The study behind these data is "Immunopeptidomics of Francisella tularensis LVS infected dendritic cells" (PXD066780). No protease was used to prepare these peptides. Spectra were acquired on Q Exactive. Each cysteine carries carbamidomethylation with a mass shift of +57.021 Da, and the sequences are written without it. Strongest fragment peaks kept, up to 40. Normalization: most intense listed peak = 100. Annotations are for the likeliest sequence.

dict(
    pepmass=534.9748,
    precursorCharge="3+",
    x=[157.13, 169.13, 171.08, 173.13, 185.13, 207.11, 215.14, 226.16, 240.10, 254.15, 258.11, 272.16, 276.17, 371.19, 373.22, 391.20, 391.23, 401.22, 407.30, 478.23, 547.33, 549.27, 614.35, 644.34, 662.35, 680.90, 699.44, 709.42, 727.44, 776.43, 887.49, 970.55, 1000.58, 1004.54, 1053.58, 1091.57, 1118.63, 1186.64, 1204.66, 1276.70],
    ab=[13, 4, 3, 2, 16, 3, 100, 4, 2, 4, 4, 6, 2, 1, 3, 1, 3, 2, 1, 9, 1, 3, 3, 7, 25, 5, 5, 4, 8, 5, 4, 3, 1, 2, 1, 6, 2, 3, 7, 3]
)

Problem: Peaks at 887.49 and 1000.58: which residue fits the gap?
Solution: The separation is 113.09, consistent with leucine or isoleucine (L/I) at residue mass 113.08.

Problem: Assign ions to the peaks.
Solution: y2 215.14 | b2 185.13 | b3 272.16 | b5 547.33 | b6 662.35 | b8 887.49 | b9 1000.58 | b3-H2O 254.15 | b4-H2O 401.22 | b6-H2O 644.34 | a2 157.13 | int(PK) 226.16 | int(FK) 276.17 | int(FKD) 391.20 | int(SFKD) 478.23 | int(PKISTS) 614.35

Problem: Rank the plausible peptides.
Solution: IASFKDPKISTSLPV
Confidence: 0.99

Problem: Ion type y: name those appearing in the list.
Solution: y2.

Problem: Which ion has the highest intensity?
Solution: m/z 215.14 is labelled y2, which refers to the last 2 residues (PV), charge 1+.